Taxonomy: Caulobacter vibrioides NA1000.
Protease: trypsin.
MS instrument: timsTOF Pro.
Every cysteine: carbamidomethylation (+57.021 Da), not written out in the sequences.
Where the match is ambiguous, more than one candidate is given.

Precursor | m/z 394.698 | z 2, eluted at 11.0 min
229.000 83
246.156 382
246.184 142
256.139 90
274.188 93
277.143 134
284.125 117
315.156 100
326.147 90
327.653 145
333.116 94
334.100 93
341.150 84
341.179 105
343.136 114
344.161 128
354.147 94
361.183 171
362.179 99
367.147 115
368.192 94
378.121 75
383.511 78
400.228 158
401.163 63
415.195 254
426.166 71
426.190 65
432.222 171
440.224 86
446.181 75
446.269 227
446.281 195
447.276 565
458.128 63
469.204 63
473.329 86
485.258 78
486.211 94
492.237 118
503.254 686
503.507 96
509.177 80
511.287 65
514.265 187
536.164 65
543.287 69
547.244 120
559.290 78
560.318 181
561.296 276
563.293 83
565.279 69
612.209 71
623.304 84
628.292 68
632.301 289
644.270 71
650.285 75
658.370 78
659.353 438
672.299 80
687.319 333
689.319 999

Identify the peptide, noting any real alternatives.
VGEAADAR - 99%

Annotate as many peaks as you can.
{"246.156": "y2", "344.161": "y3-NH3", "361.183": "y3", "415.195": "y4-NH3", "432.222": "y4", "503.254": "y5", "632.301": "y6", "672.299": "y7-NH3", "689.319": "y7"}

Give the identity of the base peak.
The peak at m/z 689.319 belongs to y7, i.e. the last 7 residues (GEAADAR), charge 1+.

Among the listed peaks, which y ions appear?
y2, y3, y4, y5, y6 and y7.